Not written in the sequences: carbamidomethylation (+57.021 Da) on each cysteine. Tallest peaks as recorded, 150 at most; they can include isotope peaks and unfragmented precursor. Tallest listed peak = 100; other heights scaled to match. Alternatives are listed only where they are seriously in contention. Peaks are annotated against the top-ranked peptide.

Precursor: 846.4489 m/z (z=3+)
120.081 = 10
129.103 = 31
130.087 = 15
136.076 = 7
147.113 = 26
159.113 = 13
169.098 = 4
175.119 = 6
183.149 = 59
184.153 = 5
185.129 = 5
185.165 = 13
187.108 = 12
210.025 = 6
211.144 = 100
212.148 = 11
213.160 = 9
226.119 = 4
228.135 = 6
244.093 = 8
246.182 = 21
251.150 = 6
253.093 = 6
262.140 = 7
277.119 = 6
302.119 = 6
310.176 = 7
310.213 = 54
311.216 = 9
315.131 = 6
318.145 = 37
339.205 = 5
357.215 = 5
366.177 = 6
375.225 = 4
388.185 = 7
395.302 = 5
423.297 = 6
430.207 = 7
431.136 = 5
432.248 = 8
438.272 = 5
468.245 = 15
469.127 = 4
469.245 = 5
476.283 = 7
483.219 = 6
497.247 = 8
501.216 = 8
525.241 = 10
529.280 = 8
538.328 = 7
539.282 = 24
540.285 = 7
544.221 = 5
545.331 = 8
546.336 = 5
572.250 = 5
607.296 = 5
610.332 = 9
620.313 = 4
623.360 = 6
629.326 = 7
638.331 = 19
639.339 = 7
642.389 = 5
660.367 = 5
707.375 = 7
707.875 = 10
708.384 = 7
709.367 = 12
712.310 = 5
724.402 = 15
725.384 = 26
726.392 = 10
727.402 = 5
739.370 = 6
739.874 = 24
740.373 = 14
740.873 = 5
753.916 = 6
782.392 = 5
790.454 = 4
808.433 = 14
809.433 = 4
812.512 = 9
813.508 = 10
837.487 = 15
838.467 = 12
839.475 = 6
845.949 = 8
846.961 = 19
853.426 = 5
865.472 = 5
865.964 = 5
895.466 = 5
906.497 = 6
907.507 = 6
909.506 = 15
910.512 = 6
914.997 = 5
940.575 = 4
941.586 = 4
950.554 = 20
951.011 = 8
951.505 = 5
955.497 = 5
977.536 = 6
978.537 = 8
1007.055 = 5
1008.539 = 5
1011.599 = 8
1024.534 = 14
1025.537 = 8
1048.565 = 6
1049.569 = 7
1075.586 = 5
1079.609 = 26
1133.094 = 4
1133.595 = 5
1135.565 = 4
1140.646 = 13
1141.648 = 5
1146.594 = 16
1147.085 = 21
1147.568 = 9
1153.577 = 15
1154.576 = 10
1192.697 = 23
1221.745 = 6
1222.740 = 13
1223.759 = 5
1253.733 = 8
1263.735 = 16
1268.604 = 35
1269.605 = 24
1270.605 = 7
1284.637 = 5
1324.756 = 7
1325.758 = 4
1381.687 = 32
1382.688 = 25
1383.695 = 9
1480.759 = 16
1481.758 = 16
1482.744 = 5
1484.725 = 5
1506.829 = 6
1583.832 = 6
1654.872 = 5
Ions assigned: imm(F) (120.081); y1-H2O (129.103); y1-NH3 (130.087); y1 (147.113); y2 (246.182); y3-H2O (357.215); y3 (375.225); b4 (388.185); a5 (497.247); b5 (525.241); y5 (545.331); y5 iso1 (546.336); b11²⁺ (607.296); a6 (610.332); b6-H2O (620.313); b6 (638.331); b6 iso1 (639.339); y6 (642.389); b7 (709.367); b8 (808.433); b8 iso1 (809.433); y15²⁺ (865.472); y16-NH3²⁺ (906.497); y16²⁺ (914.997); b9 (955.497); y18²⁺ (1007.055); y9 (1011.599); y19²⁺ (1075.586); y20²⁺ (1133.094); y20²⁺ iso1 (1133.595); y10 (1140.646); y10 iso1 (1141.648); b21²⁺ (1146.594); y11 (1253.733); b12 (1284.637); y12 (1324.756); y12 iso1 (1325.758)
Peptide: SGKDHLAVFEEALENVRPAVEVK - high
PTMs: none
Elemental formula: C112H181N31O36
Calculated mass: 2536.3286 Da
Error: -1.4 ppm
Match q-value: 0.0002
Precursor neutral mass: 2536.325 Da
Order not fixed by the main ion series: S1-K3, N15-R17, A19-V20

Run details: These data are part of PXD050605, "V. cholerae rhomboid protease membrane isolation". The sample material stems from Vibrio cholerae O1 biovar El Tor str. N16961. Conditions of this sample: strain: N16961; material: membrane fraction; fraction: gel band 10. The proteins were cleaved with trypsin. Instrument = Orbitrap Fusion Lumos.